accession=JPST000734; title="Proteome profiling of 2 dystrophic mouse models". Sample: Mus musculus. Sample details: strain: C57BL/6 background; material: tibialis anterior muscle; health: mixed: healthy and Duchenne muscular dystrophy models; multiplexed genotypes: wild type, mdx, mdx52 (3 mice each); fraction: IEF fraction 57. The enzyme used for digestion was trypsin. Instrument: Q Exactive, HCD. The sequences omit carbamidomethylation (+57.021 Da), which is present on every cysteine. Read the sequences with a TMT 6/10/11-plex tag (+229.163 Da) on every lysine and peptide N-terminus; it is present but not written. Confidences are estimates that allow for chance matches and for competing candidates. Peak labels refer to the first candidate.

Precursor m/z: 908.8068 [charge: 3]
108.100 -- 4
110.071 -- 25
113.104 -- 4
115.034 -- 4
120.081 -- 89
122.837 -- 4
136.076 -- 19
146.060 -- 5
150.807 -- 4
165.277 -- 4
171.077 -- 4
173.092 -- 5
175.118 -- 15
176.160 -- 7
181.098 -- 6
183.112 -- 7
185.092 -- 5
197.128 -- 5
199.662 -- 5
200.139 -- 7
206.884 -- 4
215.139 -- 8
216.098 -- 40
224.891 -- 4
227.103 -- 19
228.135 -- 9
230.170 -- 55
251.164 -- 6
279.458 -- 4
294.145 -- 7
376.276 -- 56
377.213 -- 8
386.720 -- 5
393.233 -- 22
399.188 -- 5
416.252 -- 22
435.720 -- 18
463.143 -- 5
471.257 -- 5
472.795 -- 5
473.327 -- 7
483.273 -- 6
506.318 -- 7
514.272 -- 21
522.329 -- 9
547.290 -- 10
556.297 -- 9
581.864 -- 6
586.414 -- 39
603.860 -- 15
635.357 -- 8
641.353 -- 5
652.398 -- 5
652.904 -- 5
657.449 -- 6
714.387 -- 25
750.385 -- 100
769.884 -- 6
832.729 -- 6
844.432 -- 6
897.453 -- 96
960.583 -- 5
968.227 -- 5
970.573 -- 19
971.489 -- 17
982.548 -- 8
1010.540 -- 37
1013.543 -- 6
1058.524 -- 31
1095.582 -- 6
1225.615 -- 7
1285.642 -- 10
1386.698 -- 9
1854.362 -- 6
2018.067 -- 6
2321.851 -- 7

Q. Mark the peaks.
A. y1 at 175.118, y3 at 377.213, y4 at 514.272, y6 at 714.387, y8 at 971.489, y9 at 1058.524, y11 at 1285.642, y12 at 1386.698, b1 at 393.233, b2 at 506.318, b3 at 635.357, b4 at 750.385, b5 at 897.453, b6 at 1010.540, a6 at 982.548, int(IT-H2O) at 197.128, int(NI-CO) at 200.139, int(IT) at 215.139, int(TN) at 216.098, int(NI) at 228.135, immonium H at 110.071, immonium F at 120.081, immonium Y at 136.076, cleaved tag at 230.170

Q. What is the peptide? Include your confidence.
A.
1. YLEDFITNITNISQETVHTTR 99%